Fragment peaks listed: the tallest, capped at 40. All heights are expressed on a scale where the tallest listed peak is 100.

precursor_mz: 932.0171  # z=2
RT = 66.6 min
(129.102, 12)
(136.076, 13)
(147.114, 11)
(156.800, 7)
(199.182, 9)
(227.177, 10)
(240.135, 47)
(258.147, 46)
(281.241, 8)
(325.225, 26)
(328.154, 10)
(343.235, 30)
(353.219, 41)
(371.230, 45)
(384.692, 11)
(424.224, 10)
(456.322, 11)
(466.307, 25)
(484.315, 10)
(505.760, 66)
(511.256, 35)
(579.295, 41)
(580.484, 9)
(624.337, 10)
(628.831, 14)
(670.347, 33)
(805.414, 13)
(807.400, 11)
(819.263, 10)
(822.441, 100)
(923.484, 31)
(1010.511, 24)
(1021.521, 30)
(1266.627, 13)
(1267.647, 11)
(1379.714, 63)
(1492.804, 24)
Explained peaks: {"147.114": "y1", "424.224": "y3", "511.256": "y4", "624.337": "y5", "822.441": "y7", "923.484": "y8", "1266.627": "y11", "1379.714": "y12", "1492.804": "y13", "258.147": "b3", "371.230": "b4", "484.315": "b5", "129.102": "y1-H2O", "805.414": "y7-NH3", "240.135": "b3-H2O", "353.219": "b4-H2O", "466.307": "b5-H2O", "343.235": "a4", "456.322": "a5", "199.182": "int(II-CO)", "227.177": "int(II)", "136.076": "immonium Y"}
Assignment: LGSIILDDLTPTISNYK (high, 99%)
Mods: none; Precursor mass error: +8.6 ppm; Share of listed intensity explained: 66%; Backbone bonds with an ion: 10 of 16; Protein: Intermembrane lipid transfer protein vps13A (vps13A, Q54LB8); Protein positions: 1170-1186; Precursor neutral mass: 1862.020 Da; Order not fixed by the main ion series: L1-S3, D7-L9, P11-T12, N15-Y16

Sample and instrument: Sampled organism(s): Dictyostelium discoideum. The proteins were cleaved with trypsin. Mass spectrometer Q Exactive, fragmentation HCD.